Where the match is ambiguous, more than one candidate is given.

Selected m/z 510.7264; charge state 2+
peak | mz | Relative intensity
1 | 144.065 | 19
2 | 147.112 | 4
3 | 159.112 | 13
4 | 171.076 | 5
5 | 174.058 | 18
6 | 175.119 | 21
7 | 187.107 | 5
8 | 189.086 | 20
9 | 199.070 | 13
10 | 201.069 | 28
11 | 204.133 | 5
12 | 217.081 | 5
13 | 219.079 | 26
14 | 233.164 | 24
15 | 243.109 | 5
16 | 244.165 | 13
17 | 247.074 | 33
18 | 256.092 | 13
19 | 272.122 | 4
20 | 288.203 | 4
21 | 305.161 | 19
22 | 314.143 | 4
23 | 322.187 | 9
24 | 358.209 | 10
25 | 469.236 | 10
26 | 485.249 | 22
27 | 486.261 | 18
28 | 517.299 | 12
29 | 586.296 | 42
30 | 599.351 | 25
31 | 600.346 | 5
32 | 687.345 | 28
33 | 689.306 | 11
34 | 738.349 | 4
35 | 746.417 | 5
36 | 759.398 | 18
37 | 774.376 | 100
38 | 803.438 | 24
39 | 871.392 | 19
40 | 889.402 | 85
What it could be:
1. MDSTTYFR [99%]
Calculated monoisotopic mass: 1019.4382 Da
Bond coverage: 7 of 7
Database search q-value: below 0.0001
Protein's organism: Bdellovibrio bacteriovorus
Observed mass: 1019.438 Da
Residues the ladder does not order: none
Peak annotations: 171.076: internal-ST-H2O | 175.119: y(1) | 189.086: internal-ST | 219.079: a(2) | 247.074: b(2) | 305.161: y(2)-NH3 | 322.187: y(2) | 485.249: y(3) | 586.296: y(4) | 687.345: y(5) | 774.376: y(6) | 871.392: y(7)-H2O | 889.402: y(7)

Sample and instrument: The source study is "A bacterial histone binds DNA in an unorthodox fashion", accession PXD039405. Recorded for this sample: organism: Bdellovibrio bacteriovorus; material: cells; extract: whole cell extract; method: Q Exactive, HCD, 120 min gradient. Digestion enzyme: trypsin. Acquired with HCD fragmentation.